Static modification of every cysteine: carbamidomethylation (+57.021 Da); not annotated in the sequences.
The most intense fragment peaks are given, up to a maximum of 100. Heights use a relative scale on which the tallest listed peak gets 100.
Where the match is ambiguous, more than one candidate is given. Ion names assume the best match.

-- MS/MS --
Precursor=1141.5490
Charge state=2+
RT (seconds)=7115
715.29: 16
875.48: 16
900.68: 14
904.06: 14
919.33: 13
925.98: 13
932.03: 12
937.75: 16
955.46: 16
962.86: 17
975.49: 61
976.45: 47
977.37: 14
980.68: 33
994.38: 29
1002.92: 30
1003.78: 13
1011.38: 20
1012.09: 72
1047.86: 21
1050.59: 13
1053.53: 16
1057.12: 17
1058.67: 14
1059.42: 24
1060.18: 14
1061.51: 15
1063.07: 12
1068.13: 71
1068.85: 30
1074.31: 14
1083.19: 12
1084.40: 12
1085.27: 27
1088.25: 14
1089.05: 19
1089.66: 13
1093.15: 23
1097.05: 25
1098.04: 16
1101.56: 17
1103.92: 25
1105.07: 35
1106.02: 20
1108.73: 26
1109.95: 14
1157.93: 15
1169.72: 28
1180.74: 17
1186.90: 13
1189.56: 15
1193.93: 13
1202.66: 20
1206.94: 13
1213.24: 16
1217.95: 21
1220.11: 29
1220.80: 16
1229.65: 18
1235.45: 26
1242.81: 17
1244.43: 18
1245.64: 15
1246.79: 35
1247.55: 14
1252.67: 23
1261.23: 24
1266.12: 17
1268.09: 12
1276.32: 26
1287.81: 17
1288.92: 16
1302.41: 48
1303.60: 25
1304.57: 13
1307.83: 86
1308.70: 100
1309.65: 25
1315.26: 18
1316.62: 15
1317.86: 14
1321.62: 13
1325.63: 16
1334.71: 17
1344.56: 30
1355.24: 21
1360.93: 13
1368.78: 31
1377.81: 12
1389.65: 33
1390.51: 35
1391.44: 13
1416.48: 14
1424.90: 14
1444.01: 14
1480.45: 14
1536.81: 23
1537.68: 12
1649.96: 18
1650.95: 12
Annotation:
* 975.49 = y10
* 1302.41 = y13 +GNR
* 1389.65 = y14 +S
* 1536.81 = y15 +F
* 1649.96 = y16 +L
* 980.68 = b9
* 1307.83 = b12 +GNR
* 1068.13 = b21++
* 875.48 = b8-H2O
* 976.45 = y10 isotope
* 1303.60 = y13 isotope
* 1390.51 = y14 isotope
* 1537.68 = y15 isotope
* 1650.95 = y16 isotope
Best candidate: DTGFVILFSGNRPGDSSEAALE (confidence 90%)
Molecular formula: C99H152N26O36
Calculated monoisotopic mass: 2281.0863 Da
Precursor error: -1.2 ppm
Matched intensity: 23%
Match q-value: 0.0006
From protein: Sulfite reductase [NADPH] subunit beta (sir1, Q1K9C2)
Residues: 136-157
Protein's organism: Schizosaccharomyces pombe
Residues whose order the peaks leave open: D1-I6, G10-R12, P13-L21

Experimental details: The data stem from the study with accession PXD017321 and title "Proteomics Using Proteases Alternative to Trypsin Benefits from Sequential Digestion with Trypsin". Biological source: Schizosaccharomyces pombe OY26. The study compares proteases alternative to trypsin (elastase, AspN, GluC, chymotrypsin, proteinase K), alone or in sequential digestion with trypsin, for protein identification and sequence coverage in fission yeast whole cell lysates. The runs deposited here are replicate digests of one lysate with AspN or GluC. The sample: strain: oy26; material: whole cell lysate; extract: in-gel digest with AspN. The digest was prepared with Asp-N. MS2 spectra: CID, acquired on LTQ Orbitrap Elite. Fragment masses are of low resolution, good to about 0.5 m/z.